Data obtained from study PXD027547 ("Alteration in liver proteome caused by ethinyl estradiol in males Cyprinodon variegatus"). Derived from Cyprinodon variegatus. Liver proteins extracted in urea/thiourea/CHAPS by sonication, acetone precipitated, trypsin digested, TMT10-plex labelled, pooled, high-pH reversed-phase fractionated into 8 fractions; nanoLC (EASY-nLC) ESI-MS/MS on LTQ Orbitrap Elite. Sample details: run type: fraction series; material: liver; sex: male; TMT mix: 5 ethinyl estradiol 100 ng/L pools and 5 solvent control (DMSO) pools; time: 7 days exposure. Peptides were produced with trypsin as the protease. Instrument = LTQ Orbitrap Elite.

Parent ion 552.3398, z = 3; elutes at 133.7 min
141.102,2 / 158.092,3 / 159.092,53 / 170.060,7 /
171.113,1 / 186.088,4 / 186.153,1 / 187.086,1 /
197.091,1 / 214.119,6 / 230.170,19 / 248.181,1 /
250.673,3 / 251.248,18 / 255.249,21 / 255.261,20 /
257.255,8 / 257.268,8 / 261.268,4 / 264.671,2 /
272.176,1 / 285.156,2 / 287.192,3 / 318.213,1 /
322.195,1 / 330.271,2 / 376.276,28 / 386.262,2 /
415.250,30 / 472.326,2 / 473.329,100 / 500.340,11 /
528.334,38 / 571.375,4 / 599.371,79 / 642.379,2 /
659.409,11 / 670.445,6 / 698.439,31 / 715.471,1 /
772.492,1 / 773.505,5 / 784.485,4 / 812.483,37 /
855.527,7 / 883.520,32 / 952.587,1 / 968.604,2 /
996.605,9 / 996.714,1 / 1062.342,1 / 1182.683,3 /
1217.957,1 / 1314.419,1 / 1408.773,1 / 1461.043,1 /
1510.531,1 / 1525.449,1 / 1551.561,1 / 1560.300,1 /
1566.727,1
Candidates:
1) [TMT6plex]-GQIAVNALWPK[TMT6plex] (0.99)
Calculated monoisotopic mass: 1653.9972 Da; Precursor error: +0.2 ppm; Matched intensity: 81%; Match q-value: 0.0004
Fragment assignments:
141.102,2 n/a / 158.092,3 internal NA-CO / 159.092,53 imm W / 170.060,7 n/a /
171.113,1 internal AV / 186.088,4 internal NA / 186.153,1 n/a / 187.086,1 n/a /
197.091,1 n/a / 214.119,6 internal VN / 230.170,19 cleaved tag / 248.181,1 n/a /
250.673,3 n/a / 251.248,18 n/a / 255.249,21 n/a / 255.261,20 n/a /
257.255,8 n/a / 257.268,8 n/a / 261.268,4 n/a / 264.671,2 n/a /
272.176,1 n/a / 285.156,2 internal AVN / 287.192,3 b1 / 318.213,1 n/a /
322.195,1 n/a / 330.271,2 n/a / 376.276,28 y1 / 386.262,2 n/a /
415.250,30 b2 / 472.326,2 n/a / 473.329,100 y2 / 500.340,11 a3 /
528.334,38 b3 / 571.375,4 a4 / 599.371,79 b4 / 642.379,2 y3-NH3 /
659.409,11 y3 / 670.445,6 a5 / 698.439,31 b5 / 715.471,1 n/a /
772.492,1 y4 / 773.505,5 n/a / 784.485,4 a6 / 812.483,37 b6 /
855.527,7 a7 / 883.520,32 b7 / 952.587,1 n/a / 968.604,2 a8 /
996.605,9 b8 / 996.714,1 n/a / 1062.342,1 n/a / 1182.683,3 b9 /
1217.957,1 n/a / 1314.419,1 n/a / 1408.773,1 n/a / 1461.043,1 n/a /
1510.531,1 n/a / 1525.449,1 n/a / 1551.561,1 n/a / 1560.300,1 n/a /
1566.727,1 n/a